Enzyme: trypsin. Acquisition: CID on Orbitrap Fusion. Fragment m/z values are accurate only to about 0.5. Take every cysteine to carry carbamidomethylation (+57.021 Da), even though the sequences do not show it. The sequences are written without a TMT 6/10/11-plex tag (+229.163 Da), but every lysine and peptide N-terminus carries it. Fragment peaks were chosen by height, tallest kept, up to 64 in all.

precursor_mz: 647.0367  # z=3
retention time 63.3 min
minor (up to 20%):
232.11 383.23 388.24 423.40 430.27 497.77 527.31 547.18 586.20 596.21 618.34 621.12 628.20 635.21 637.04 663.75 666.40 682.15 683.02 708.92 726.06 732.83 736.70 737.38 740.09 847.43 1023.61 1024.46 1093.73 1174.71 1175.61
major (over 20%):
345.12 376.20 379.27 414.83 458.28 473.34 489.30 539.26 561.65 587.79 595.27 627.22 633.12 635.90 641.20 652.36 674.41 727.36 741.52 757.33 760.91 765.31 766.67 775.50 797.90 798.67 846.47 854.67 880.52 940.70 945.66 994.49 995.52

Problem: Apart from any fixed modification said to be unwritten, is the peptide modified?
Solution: The answer is no.

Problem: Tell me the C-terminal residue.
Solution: R (arginine).

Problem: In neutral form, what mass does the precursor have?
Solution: Evaluating 3 × (m/z − 1.00728) gives 1938.088 Da.

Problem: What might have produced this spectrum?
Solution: ISPFTAVNDLGHLLGR
Probability correct: 99%

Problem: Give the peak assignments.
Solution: y2 232.11, y3 345.12, b2 430.27, y4 458.28, y9^2+ 497.77, b3 527.31, y10^2+ 547.18, b9^2+ 587.79, y5 595.27, parent-H2O^3+ 641.20, y6 652.36, b4 674.41, b12^2+ 741.52, y7 765.31, b5 775.50, b13^2+ 797.90, b6 846.47, b6 isotope 847.43, b14^2+ 854.67, y8 880.52, b7 945.66, y9 994.49, y9 isotope 995.52, y10 1093.73, b9 1174.71

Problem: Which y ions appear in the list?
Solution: y2, y3, y4, y5, y6, y7, y8, y9 and y10.

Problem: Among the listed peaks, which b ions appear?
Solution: b2, b3, b4, b5, b6, b7, b9, b12, b13 and b14.

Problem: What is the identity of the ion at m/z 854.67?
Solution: The annotation at m/z 854.67 is b14^2+, which stands for the first 14 residues (ISPFTAVNDLGHLL), charge 2+.